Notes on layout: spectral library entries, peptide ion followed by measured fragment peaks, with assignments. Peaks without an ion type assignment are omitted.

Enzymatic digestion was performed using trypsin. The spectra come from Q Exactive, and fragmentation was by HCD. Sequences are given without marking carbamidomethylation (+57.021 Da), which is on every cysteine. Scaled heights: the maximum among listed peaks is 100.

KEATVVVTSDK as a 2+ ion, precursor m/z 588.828
84.082	100	immonium K-17
101.108	12	a1
102.056	4	immonium E
129.103	96	y1-18
130.086	12	y1-17
147.113	20	y1
201.123	3	internal-TV
240.135	16	b2-18
241.118	4	b2-17
258.146	6	b2
262.140	12	y2
300.192	3	internal-TVV
311.170	3	b3-18
312.155	3	b3-17
329.181	5	b3
349.173	13	y3
371.229	7	internal-ATVV
401.203	3	internal-EATV
450.218	20	y4
549.289	16	y5
579.822	6	precursor-18^2+
580.322	10	precursor-17^2+
628.365	5	b6
648.357	15	y6
727.432	6	b7
747.422	8	y7
848.480	12	y8
901.487	4	y9-18
919.509	32	y9
1030.541	3	b10
1048.551	24	y10
Match probability: 99%

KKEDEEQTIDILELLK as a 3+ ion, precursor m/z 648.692
147.113	23	y1
187.144	21	y3^2+
201.124	12	internal-ID-28
215.140	8	internal-TI
217.083	16	internal-ED-28
229.118	11	internal-ID
243.135	19	internal-LE
245.077	6	internal-ED
260.197	24	y2
330.167	7	internal-TID
342.202	14	internal-IDI
356.218	17	internal-ILE
373.282	18	y3
380.181	5	b6^2+
444.207	9	b7^2+
469.305	5	internal-ILEL
471.245	28	internal-DILE
472.237	8	internal-EQTI
485.729	18	b8-18^2+
486.223	11	b8-17^2+
494.736	9	b8^2+
501.270	11	b4
502.327	21	y4
608.788	10	b10^2+
612.303	6	b5-18
615.411	34	y5
630.311	8	b5
713.351	5	b12-17^2+
728.491	22	y6
741.343	6	b6-18
759.351	15	b6
843.520	100	y7
887.415	15	b7
956.604	27	y8
970.448	15	b8-18
988.459	23	b8
1057.651	17	y9
Match probability: 99%